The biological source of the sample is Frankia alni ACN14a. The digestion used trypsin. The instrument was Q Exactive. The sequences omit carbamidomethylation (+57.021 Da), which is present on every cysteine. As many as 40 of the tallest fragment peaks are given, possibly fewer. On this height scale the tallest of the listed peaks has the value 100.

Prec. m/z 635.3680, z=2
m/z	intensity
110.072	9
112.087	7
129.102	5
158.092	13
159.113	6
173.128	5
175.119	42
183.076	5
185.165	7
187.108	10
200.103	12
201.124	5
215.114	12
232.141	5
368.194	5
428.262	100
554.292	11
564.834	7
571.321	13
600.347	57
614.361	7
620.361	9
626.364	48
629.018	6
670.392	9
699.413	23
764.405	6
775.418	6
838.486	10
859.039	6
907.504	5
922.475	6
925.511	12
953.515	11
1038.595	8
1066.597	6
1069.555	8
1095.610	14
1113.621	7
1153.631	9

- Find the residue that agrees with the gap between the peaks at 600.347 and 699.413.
  The interval measures 99.066 and matches valine (V), residue mass 99.068.

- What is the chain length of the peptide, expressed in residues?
  It has 12 residues.

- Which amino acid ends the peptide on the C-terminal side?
  The residue is arginine (R).

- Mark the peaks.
  175.12: y1; 232.14: y2; 600.35: y6; 699.41: y7; 428.26: y8^2+; 187.11: b2; 571.32: b5; 670.39: b6; 838.49: b8; 925.51: b9; 1038.60: b10; 1095.61: b11; 158.09: y1-NH3; 215.11: y2-NH3; 953.52: y9-NH3; 1066.60: y10-NH3; 1153.63: y11-NH3; 554.29: b5-NH3; 907.50: b9-H2O; 159.11: a2; 626.36: precursor-H2O^2+; 173.13: internal SL-CO; 201.12: internal SL; 112.09: imm(R-NH3)

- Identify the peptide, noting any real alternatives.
  VSLDRVPASIGR [very high]

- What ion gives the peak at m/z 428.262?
  m/z 428.262 is y8^2+: the last 8 residues (RVPASIGR), charge 2+.

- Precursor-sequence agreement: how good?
  The calculated m/z equals 635.3673; accordingly, the error equals +1.1 ppm.

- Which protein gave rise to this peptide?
  Tellurium resistance protein (FRAAL4477, Q0RHB2), residues 81 to 92.